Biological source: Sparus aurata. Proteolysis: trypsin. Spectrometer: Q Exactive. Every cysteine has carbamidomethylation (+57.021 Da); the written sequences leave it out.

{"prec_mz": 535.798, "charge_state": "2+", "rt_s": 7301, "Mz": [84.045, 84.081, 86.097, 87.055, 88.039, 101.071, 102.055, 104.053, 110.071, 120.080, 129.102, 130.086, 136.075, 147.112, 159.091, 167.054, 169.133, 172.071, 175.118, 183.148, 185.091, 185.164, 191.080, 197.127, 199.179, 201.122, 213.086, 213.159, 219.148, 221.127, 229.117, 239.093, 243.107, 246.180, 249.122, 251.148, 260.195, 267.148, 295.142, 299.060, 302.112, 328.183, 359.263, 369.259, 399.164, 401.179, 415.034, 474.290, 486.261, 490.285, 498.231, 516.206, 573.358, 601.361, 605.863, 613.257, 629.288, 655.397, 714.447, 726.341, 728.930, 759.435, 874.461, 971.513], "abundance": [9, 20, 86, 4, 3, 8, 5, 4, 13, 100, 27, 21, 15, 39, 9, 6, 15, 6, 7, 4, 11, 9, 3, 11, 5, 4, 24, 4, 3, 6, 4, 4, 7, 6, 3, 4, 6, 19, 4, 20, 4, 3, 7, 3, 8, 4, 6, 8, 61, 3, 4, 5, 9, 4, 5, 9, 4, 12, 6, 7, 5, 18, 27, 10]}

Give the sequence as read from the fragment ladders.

The precursor appears at m/z 535.798 with charge 2+; its neutral mass is 1069.581 Da.

y ions, from the C-terminus, starting at water plus a proton (19.018):
y1 147.112: +128.094 = K
y2 246.180: +99.068 = V
y3 359.263: +113.083 = L/I
y4 474.290: +115.027 = D
y5 573.358: +99.068 = V
y6 759.435: +186.077 = W
y7 874.461: +115.026 = D
y8 971.513: +97.052 = P
From: last y ion; to: whole peptide (MH+); difference: 99.08 = V

b series read N-terminus first; origin at a proton (1.007):
b2 197.127: +196.120 = a gap that could be P + V
b4 498.231: +301.104 = a gap that could be D + W

Peptide: VPDWVDLVK | calculated mass: 1069.581 Da. Telling L from I takes more than these masses.

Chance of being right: 99%
Ions assigned:
84.081  immonium K-NH3
86.097  immonium L/I
88.039  immonium D
129.102  y1-H2O
130.086  y1-NH3
147.112  y1
159.091  immonium W
169.133  a2
185.091  internal PD-CO
185.164  internal LV-CO
197.127  b2
201.122  internal DL-CO
213.086  internal PD
213.159  internal LV
229.117  internal DL
246.180  y2
302.112  internal DW
328.183  internal VDL
359.263  y3
399.164  internal PDW
401.179  internal DWV
474.290  y4
486.261  y8²⁺
498.231  b4
516.206  internal DWVD
573.358  y5
613.257  internal PDWVD
726.341  internal PDWVDL
759.435  y6
874.461  y7
971.513  y8